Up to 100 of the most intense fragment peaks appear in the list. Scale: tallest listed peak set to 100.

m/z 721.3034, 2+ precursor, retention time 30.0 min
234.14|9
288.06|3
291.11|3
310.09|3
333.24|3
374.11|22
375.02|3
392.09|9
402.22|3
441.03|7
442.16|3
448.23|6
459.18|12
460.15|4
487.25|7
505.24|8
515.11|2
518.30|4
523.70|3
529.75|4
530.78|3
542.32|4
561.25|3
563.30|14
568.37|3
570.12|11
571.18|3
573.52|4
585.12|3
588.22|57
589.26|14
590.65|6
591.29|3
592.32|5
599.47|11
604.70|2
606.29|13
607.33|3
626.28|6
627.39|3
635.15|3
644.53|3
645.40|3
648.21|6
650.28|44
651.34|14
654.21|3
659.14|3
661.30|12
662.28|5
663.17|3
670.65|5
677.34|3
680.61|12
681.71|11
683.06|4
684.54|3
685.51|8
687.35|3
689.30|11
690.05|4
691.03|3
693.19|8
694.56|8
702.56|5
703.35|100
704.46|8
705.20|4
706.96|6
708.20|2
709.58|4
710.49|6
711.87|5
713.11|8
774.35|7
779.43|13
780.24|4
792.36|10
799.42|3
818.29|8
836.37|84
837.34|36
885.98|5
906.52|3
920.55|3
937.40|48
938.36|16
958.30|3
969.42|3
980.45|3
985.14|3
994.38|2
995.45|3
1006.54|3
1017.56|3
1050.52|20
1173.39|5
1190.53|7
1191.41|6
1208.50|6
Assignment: EDM[Oxidation]LTGESDDVSK - confident, 99%
Chemical formula: C56H92N14O28S; Precursor mass error: -0.3 ppm; Cleavages seen: 10 of 12; Precursor neutral mass: 1440.592 Da
Peak annotations:
y2 +SK: 234.14
y3 +V: 333.24
y4 +D: 448.23
y5 +D: 563.30
y6 +S: 650.28
y7 +E: 779.43
y8 +G: 836.37
y9 +T: 937.40
y10 +L: 1050.52
y11++ +M[Oxidation]: 599.47
b3 +EDM[Oxidation]: 392.09
b4 +L: 505.24
b5 +T: 606.29
b7 +GE: 792.36
b9 +SD: 994.38
b11 +DV: 1208.50
b3-H2O: 374.11
b4-H2O: 487.25
b5-H2O: 588.22
b7-H2O: 774.35
b11-H2O: 1190.53
b3-H2O isotope: 375.02
b5-H2O isotope: 589.26
b5 isotope: 607.33
y6 isotope: 651.34
y7 isotope: 780.24
y8 isotope: 837.34
y9 isotope: 938.36
b11-H2O isotope: 1191.41

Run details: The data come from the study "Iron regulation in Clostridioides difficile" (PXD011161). In terms of species, the sample is from Clostridioides difficile 050-P50-2011. Sample conditions: material: cells (cytoplasmic proteome); genotype: wild type; treatment: low iron; dose: 0.2 µM iron; time: exponential growth phase; medium: Clostridium difficile minimal medium (CDMM). Proteins were cut into peptides with trypsin. MS/MS on LTQ Orbitrap Elite, fragmentation by CID. The fragment scans are low resolution (about ±0.5 m/z).